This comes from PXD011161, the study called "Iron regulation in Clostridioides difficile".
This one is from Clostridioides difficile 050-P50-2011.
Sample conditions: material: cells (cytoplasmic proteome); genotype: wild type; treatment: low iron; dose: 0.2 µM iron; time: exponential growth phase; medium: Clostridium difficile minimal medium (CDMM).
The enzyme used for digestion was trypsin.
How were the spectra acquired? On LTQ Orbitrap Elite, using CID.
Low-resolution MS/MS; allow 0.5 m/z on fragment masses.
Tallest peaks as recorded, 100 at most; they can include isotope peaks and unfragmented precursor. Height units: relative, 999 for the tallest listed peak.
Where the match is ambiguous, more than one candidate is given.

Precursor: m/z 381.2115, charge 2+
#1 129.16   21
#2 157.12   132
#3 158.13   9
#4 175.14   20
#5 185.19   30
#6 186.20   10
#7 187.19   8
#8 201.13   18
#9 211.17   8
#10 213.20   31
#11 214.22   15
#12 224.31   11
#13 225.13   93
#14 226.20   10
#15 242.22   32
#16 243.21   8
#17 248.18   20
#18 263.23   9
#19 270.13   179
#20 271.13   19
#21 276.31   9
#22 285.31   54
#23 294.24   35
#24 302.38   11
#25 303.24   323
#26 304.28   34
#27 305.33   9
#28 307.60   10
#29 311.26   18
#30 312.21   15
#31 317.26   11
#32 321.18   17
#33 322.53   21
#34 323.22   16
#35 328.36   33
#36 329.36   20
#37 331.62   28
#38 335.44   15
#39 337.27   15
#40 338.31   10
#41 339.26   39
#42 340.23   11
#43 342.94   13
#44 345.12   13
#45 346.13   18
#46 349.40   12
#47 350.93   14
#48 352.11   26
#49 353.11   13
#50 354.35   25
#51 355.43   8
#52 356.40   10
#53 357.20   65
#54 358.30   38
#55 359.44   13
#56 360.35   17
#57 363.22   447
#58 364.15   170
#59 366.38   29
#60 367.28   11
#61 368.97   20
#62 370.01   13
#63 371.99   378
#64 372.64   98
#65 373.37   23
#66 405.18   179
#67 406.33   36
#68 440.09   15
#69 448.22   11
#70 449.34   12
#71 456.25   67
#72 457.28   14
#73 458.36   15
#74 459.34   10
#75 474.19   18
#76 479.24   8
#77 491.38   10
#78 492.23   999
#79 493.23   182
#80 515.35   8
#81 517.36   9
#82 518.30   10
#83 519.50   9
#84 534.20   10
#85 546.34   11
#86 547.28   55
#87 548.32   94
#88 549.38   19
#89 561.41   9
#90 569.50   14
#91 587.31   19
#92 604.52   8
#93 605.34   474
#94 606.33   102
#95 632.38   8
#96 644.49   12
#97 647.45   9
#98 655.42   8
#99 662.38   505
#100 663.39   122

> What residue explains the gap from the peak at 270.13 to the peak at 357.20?
Gap: 87.07 | Match: serine (S) | Residue mass: 87.03

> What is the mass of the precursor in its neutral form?
Result 760.408 Da; calc: (m/z − 1.00728) × 2.

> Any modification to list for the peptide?
No reportable modification.

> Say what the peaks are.
175.14 y1 +R | 405.18 y3 +TE | 492.23 y4 +S | 605.34 y5 +I | 303.24 y5^2 | 662.38 y6 +G | 157.12 b2 +VG | 270.13 b3 +I | 357.20 b4 +S | 339.26 b4-H2O | 129.16 a2 | 242.22 a3 | 371.99 precursor-H2O^2 | 406.33 y3 M+1 | 493.23 y4 M+1 | 606.33 y5 M+1 | 663.39 y6 M+1

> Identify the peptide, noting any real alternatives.
VGISTER (confidence 99%)

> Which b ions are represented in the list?
b2, b3 and b4.

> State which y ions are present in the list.
y1, y3, y4, y5 and y6.

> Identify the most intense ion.
That peak, m/z 492.23, is y4: the last 4 residues (STER), charge 1+.

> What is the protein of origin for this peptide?
Magnesium-transporting ATPase, P-type 1 (mgtA_2, A0AAX3GZ22), residues 556 to 562 (shared; other genes: 1).